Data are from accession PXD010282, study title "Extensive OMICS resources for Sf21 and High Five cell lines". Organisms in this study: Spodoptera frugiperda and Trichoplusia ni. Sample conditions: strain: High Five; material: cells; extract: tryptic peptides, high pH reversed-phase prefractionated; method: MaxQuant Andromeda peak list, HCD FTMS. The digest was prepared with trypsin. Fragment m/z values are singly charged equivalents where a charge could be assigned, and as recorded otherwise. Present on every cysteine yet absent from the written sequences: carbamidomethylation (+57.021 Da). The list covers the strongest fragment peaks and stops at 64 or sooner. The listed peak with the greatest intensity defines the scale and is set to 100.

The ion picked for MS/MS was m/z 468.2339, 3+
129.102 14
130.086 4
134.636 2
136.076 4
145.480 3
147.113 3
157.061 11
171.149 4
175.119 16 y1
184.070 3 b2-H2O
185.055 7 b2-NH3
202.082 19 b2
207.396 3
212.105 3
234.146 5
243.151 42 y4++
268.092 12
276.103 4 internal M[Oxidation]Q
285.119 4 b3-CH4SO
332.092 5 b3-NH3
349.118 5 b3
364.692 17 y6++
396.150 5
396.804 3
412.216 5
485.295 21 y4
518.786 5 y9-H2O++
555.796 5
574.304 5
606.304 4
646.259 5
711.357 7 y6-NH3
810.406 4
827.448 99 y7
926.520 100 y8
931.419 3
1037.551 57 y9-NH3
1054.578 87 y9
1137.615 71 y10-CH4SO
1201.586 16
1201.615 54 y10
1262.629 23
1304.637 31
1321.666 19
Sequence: SNM[Oxidation]QVVNEPGRR
Est. probability: 99%
Chemical formula: C55H95N21O20S
Monoisotopic mass: 1401.6783 Da
Share of listed intensity explained: 76%
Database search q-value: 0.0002
Source protein: CCR4-NOT transcription complex subunit 1 (LOC113504324, A0A7E5WNX7)
Protein's organism: Trichoplusia ni
Precursor neutral mass: 1401.680 Da
Residues the ladder does not order: S1-N2, N7-E8, P9-R11